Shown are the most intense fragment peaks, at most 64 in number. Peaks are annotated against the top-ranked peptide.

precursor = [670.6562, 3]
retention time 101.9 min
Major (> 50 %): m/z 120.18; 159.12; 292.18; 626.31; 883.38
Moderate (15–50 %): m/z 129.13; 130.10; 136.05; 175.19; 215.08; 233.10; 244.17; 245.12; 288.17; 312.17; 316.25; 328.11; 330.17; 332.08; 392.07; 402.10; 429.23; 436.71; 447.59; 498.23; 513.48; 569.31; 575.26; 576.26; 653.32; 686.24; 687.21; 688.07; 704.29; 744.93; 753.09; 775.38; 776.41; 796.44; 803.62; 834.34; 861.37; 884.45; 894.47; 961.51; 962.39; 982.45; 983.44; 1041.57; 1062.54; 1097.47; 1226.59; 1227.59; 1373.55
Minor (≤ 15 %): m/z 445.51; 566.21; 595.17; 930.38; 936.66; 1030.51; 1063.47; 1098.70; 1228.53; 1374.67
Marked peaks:
ion	m/z
y1	175.19
y2	312.17
y3	498.23
y4	569.31
y5	626.31
y7	796.44
y8	883.38
y9	982.45
y10	1097.47
y11	1226.59
y12	1373.55
y12^2	687.21
y13^2	753.09
y14^2	803.62
b3	292.18
F immonium	120.18
W immonium	159.12
y8+i	884.45
y11+i	1227.59
y12+i	1374.67
Best match: SGFLTMFEDVSGLGAWHR
P(correct): 0.99
Mods: none
Calculated mass: 2008.9465 Da
Bond coverage: 14 of 17
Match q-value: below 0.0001

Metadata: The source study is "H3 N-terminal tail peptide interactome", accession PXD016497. Material from Xenopus laevis was analysed. Conditions of this sample: material: egg extract; extract: biotinylated H3.3 N-terminal tail peptide pull-down, streptavidin beads. The protein sample was treated with trypsin for digestion. Instrument used: Orbitrap Fusion. Fragmentation used: HCD. Low-resolution MS/MS; allow 0.5 m/z on fragment masses.